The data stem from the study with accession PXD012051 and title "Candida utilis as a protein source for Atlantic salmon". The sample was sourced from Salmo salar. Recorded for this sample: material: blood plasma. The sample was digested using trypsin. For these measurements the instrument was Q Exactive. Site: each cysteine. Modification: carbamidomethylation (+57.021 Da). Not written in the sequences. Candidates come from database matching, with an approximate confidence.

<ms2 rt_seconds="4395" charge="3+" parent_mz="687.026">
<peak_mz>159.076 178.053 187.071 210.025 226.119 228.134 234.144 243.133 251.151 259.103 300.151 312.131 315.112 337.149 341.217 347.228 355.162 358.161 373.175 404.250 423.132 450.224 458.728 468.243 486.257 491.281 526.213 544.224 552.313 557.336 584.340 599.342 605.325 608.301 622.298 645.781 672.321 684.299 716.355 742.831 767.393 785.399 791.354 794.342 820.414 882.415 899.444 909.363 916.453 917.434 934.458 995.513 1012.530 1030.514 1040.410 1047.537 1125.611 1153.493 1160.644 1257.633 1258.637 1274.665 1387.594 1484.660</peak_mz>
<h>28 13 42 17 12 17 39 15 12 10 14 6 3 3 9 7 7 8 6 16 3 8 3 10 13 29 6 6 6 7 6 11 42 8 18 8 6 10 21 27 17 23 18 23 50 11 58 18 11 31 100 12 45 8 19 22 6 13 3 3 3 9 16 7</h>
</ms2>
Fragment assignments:
y2 234.14
y3 347.23
y4 404.25
y5 491.28
y6 605.33
y8 820.41
y9 934.46
y10 1047.54
y12 1274.67
b2 187.07
b3 300.15
b5 544.22
b6 672.32
b7 785.40
b8 899.44
b8(2+) 450.22
b9 1012.53
b10 1125.61
y7-17 716.36
y9-18 916.45
y9-17 917.43
y9-18(2+) 458.73
y10-17 1030.51
y12-17 1257.63
b5-18 526.21
b7-18 767.39
b8-17 882.42
b9-17 995.51
a2 159.08
int IN 228.13
int EL 243.13
int NSG 259.10
int INL 341.22
int LED 358.16
int LEDK 486.26
y12-17 iso1 1258.64
Proposed peptides:
- GELEDKINLLNSQNSGISK - 99%
Modifications: none | Chemical formula: C86H147N25O33 | Explained intensity: 71% | Bond coverage: 14 of 18 | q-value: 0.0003 | Protein: Leucine-rich repeat-containing protein DDB_G0290503 isoform X1 (LOC106569441, A0ABM3CUI0) | Species: Salmo salar | Measured neutral mass: 2058.056 Da | Order not fixed by the main ion series: G1-E2, E4-D5, S12-Q13, S18-K19